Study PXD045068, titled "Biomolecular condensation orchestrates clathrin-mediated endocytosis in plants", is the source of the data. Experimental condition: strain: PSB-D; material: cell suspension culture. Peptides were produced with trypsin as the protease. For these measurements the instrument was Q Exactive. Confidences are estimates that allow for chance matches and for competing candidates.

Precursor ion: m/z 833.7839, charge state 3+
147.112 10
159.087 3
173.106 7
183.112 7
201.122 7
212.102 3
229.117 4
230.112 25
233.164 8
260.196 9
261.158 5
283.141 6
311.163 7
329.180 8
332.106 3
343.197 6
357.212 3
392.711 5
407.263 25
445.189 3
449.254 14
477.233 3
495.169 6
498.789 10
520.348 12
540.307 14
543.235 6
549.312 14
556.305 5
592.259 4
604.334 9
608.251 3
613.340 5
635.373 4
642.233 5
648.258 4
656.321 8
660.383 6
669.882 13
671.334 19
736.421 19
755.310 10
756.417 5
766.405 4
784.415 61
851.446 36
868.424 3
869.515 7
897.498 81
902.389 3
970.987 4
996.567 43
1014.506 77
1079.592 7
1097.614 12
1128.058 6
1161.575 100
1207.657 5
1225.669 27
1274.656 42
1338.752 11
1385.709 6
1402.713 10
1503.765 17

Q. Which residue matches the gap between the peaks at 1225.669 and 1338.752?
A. The peaks are 113.083 apart, matching leucine or isoleucine (L/I) with residue mass 113.084.

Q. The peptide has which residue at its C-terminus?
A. Lysine [K].

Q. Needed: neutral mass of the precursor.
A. Evaluating 3 × (m/z − 1.00728) gives 2498.330 Da.

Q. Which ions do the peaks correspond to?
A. {"y1": 147.112, "y2": 260.196, "y3": 407.263, "y4": 520.348, "y5": 635.373, "y6": 736.421, "y7": 851.446, "y8": 1014.506, "y9": 1161.575, "y10": 1274.656, "y11": 1402.713, "y12": 1503.765, "b3": 357.212, "b6": 556.305, "b7": 671.334, "b8": 784.415, "b8 2+": 392.711, "b9": 897.498, "b9 2+": 449.254, "b10": 996.567, "b10 2+": 498.789, "b11": 1097.614, "b11 2+": 549.312, "b12": 1225.669, "b12 2+": 613.340, "b13": 1338.752, "b13 2+": 669.882, "b8-H2O": 766.405, "b11-H2O 2+": 540.307, "b12-H2O": 1207.657, "b12-H2O 2+": 604.334, "a8": 756.417, "int. VT-H2O": 183.112, "int. VT": 201.122, "int. TQ-H2O": 212.102, "int. ID": 229.117, "int. TQ": 230.112, "int. LF-CO": 233.164, "int. LF": 261.158, "int. VTQ": 329.180, "int. DTD": 332.106, "int. TQL": 343.197, "int. DTDI": 445.189, "int. TDIF": 477.233, "int. YDTD": 495.169}

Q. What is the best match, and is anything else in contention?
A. KIDAGADLIVTQLFYDTDIFLK, 99%

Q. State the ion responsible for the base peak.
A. m/z 1161.575 is identified as y9, representing the last 9 residues (FYDTDIFLK), charge 1+.